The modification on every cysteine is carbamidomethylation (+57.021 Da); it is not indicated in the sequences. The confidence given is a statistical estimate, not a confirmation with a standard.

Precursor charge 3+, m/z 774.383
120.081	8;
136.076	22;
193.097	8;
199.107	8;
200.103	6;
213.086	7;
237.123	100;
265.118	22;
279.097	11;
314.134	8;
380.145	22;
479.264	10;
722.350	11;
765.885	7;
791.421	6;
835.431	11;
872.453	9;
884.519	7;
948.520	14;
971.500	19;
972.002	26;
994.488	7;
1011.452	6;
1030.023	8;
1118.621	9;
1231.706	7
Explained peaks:
ion	m/z
y4	479.26
y6 +QD	722.35
y7 +I	835.43
y8 +I	948.52
y10 +AV	1118.62
y11 +L	1231.71
y15²⁺	872.45
y17²⁺ +PT	971.50
b2 +TY	265.12
b3 +D	380.15
y8-CH4SO	884.52
a2	237.12
int PT	199.11
int DP	213.09
int YD	279.10
int DPT	314.13
immonium Y	136.08
y17²⁺ iso1	972.00
Top candidate: TYDPTYGYELAVIIQDGM[Oxidation]KK
Confidence: strong
Modified residues: oxidation on M18 | Chemical formula: C105H161N23O34S | Explained intensity: 85% | Cleavages seen: 9 of 19 | Observed mass: 2320.127 Da

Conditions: Sample conditions: material: biological traces on historical clothing; extract: SDS-PAGE single band, trypsin digest. The peptides result from digestion with trypsin. Instrument | Orbitrap Astral.